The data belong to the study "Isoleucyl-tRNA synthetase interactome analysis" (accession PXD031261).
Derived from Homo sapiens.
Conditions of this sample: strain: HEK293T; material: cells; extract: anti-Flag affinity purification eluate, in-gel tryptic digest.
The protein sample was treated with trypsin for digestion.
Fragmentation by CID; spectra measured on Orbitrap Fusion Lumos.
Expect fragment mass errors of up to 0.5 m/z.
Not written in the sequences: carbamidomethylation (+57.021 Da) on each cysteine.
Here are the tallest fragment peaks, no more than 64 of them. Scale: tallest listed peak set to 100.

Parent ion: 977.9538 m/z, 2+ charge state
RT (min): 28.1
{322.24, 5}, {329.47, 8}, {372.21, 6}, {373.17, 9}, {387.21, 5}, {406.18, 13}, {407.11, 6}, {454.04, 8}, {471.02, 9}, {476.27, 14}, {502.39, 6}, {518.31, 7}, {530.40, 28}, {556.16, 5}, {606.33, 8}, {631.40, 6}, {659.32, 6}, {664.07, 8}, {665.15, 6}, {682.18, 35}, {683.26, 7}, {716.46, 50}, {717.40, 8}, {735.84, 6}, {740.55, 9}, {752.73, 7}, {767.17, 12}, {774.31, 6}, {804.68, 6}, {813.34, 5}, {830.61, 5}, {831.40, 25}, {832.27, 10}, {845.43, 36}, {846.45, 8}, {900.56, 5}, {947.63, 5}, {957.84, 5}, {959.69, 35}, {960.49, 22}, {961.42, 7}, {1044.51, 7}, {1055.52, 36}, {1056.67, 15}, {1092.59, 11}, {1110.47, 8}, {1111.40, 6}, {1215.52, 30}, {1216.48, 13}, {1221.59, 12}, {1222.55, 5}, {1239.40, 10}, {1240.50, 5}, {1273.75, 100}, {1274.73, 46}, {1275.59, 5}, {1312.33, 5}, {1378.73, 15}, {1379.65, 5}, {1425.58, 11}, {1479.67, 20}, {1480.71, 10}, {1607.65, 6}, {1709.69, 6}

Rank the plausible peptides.
* FSIQTM[+31.9898]CPIEGEGNIAR (probable, 90%)

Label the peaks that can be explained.
y7 = 716.46 | y8 = 845.43 | y10 = 1055.52 | y11 = 1215.52 | y5 = 530.40 | y13 = 1479.67 | y12 = 1378.73 | y10 isotope = 1056.67 | b4 = 476.27 | y11 isotope = 1216.48 | b10-H2O = 1221.59 | b12 = 1425.58 | b9-H2O = 1092.59 | y13 isotope = 1480.71 | b10 = 1239.40 | y9-H2O++ = 471.02 | y13++ or b6 = 740.55 | y7 isotope = 717.40 | y8 isotope = 846.45 | b9 = 1110.47 | y6 = 659.32 | b15 = 1709.69 | y14 = 1607.65 | b9 isotope = 1111.40 | y14++ = 804.68 | y12 isotope = 1379.65 | b10 isotope = 1240.50 | b7 = 900.56

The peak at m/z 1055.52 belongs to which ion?
That peak, m/z 1055.52, is y10: the last 10 residues (PIEGEGNIAR), charge 1+.